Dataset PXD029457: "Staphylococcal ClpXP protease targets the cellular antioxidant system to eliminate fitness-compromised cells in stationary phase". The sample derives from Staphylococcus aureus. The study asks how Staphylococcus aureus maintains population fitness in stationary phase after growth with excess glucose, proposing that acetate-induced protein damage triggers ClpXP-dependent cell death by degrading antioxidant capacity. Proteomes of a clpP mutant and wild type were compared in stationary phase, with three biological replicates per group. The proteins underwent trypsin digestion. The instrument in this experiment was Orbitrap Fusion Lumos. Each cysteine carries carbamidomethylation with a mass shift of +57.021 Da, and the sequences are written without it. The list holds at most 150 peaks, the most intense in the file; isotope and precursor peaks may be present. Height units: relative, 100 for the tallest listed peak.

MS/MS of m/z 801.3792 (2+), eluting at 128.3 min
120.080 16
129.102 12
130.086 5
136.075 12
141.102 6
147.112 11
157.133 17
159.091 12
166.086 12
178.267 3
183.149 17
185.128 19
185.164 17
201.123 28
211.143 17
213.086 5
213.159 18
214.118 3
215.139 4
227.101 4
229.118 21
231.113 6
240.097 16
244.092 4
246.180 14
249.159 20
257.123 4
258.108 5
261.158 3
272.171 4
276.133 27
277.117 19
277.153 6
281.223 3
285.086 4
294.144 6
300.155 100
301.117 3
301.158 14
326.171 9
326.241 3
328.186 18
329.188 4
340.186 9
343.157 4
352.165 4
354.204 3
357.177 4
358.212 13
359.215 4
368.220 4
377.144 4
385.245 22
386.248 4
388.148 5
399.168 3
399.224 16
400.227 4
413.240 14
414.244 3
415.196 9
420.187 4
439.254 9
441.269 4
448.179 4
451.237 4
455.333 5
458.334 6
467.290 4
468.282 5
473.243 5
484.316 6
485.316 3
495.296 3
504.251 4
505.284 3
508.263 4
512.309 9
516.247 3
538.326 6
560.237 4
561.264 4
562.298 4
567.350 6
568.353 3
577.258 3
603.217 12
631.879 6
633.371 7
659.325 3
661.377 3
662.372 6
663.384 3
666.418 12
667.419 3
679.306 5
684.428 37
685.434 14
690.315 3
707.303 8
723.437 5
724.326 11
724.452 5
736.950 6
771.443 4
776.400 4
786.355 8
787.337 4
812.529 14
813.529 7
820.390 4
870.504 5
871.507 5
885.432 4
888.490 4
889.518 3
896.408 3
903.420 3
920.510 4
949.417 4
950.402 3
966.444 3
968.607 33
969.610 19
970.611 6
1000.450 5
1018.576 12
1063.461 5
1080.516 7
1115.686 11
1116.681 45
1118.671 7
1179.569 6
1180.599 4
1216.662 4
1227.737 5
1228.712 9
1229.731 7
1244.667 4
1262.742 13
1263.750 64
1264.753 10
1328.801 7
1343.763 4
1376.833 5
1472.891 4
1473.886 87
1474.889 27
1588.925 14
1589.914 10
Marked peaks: 166.086 = y1 | 294.144 = y2 | 277.153 = b2 | 577.258 = b5 | 724.326 = b6 | 966.444 = b8 | 1179.569 = b10 | 276.133 = y2-H2O | 277.117 = y2-NH3 | 560.237 = b5-NH3 | 707.303 = b6-NH3 | 820.390 = b7-NH3 | 949.417 = b8-NH3 | 1063.461 = b9-NH3 | 249.159 = a2 | 120.080 = Imm-F | 136.075 = Imm-Y
Top candidate: YIADNFLENVEQF (fairly high)
Modifications: none
Chemical formula: C74H104N16O24
Calculated monoisotopic mass: 1600.7409 Da
Measured neutral mass: 1600.744 Da
Termini: one end was not made by the enzyme
Order not shown by the fragments: Y1-I2, A3-N5, L7-E8, N9-V10